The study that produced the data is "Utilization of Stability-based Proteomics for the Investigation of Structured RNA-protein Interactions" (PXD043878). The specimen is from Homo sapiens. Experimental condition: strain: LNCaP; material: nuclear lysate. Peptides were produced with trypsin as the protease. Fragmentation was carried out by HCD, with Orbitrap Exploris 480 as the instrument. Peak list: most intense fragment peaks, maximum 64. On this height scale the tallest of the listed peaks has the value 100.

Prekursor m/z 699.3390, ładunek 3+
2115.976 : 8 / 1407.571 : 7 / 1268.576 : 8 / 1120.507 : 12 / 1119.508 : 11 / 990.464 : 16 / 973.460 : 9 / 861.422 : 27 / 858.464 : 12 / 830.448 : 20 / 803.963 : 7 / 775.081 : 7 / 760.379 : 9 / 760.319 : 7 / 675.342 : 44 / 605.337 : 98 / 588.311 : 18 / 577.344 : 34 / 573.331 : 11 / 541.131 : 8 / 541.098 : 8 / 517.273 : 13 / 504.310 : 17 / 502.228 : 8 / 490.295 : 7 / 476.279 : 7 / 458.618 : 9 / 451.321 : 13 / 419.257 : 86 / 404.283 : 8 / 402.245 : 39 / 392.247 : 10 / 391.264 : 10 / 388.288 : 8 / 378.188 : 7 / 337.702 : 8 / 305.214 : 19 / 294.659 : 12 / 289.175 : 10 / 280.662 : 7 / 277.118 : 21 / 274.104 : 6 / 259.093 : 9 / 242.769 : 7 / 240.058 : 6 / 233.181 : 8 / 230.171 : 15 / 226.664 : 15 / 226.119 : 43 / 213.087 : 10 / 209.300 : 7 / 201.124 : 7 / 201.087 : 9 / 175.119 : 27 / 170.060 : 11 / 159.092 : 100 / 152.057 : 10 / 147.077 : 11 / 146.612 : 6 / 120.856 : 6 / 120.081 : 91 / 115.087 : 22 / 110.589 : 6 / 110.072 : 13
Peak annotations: F immonium 120.081, W immonium 159.092, y1 175.119, int(PQ) 226.119, int(EE) 259.093, int(SAD) 274.104, int(FE) 277.118, y5 2+ 294.659, whole tag 305.214, a1 391.264, y3 402.245, b1 419.257, int(PQFE) 502.228, y4 517.273, a2 577.344, y5 588.311, b2 605.337, y6 675.342, b4 830.448, y7 861.422, y8 990.464, y9 1119.508, y9 isotope 1120.507
Putative IDs:
1) (tmtpro)-NWPQFEEWSADLNR - firm
PTMs: a TMTpro tag on the N-terminus; Molecular formula: C89[13C]7H135N23[15N]2O28; Calculated mass: 2095.0084 Da; Share of listed intensity explained: 67%; Species: Homo sapiens; Neutral mass: 2094.995 Da; Order taken from the database: P3-Q4, L12-N13